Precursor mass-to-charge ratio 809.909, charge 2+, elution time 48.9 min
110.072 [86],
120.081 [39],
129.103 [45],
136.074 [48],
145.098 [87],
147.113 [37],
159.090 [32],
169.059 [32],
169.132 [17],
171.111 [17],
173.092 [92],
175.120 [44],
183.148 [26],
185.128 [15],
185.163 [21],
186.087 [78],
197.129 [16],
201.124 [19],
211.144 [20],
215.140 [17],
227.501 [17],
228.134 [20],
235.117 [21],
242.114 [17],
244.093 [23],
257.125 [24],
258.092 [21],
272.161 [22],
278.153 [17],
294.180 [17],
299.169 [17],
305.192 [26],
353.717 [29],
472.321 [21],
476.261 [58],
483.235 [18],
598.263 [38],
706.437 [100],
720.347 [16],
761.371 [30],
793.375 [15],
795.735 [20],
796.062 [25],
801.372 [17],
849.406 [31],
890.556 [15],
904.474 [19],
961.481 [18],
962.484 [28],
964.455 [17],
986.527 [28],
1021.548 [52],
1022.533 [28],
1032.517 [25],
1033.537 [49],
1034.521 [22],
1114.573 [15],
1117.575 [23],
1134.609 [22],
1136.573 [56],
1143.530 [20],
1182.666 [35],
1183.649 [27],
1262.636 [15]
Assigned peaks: y1+ +K at 147.113; y2+ +M at 278.153; y6+ at 720.347; y7+ +Q(+0.98) at 849.406; y8+ +I at 962.484; y9+ +A at 1033.537; b2+ +GQ at 186.087; b3+ +A at 257.125; y1-H2O+ at 129.103; b2-NH3+ at 169.059
Suggested sequence: GQATDIAIQ(+0.98)AEEIMK
Chance of being right: 0.95
Could also be: nothing close
Chemical formula: C68H115N17O26S
Monoisotopic mass: 1617.7920 Da
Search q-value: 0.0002
Protein match: ATP-dependent Clp protease proteolytic subunit, mitochondrial (CLPP, Q2KHU4)
Precursor neutral mass: 1617.803 Da

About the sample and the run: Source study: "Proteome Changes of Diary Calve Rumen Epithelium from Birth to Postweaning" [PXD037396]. The sample was sourced from Bos taurus. Sample conditions: strain: Holstein; material: rumen epithelium. The digestion used trypsin. Mass spectrometer Q Exactive HF, fragmentation HCD.